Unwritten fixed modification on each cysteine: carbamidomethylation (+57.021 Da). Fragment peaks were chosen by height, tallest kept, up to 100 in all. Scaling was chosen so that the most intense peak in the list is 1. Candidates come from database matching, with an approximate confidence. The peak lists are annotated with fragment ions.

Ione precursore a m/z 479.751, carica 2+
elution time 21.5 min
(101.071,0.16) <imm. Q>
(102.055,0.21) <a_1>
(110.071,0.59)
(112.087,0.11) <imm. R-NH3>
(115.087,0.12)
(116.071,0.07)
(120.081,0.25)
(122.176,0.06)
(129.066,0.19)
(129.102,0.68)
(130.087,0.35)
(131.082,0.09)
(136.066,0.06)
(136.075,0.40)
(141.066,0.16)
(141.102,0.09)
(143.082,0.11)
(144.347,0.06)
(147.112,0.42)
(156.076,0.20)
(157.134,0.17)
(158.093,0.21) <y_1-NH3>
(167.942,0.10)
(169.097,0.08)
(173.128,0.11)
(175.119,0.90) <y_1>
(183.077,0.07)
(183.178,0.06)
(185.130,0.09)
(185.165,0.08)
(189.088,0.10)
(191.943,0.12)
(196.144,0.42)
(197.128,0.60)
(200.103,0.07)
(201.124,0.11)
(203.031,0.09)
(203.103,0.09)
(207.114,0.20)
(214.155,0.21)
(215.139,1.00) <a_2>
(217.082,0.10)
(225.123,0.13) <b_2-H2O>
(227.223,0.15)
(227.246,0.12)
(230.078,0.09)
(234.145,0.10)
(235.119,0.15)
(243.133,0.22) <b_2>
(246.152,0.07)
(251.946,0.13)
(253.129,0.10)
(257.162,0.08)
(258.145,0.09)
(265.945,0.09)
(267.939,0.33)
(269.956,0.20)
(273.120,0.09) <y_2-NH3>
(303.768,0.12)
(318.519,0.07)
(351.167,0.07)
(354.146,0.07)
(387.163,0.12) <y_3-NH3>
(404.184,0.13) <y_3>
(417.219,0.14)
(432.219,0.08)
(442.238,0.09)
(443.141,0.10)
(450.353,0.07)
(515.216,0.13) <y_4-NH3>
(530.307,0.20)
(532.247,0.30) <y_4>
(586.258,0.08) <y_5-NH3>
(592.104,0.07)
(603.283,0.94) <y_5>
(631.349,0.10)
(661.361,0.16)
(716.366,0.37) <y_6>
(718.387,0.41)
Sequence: ELIAQNDR (almost certain)
Intensity explained: 33%
Bond coverage: 5 of 7
Precursor neutral mass: 957.487 Da
Residues whose order the peaks leave open: E1-L2, N6-D7

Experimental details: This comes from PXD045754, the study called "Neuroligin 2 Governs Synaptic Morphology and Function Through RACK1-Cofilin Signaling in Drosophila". Sample origin: Drosophila melanogaster. The protease used was trypsin. The mass spectrometer used was Q Exactive, with HCD as the fragmentation method.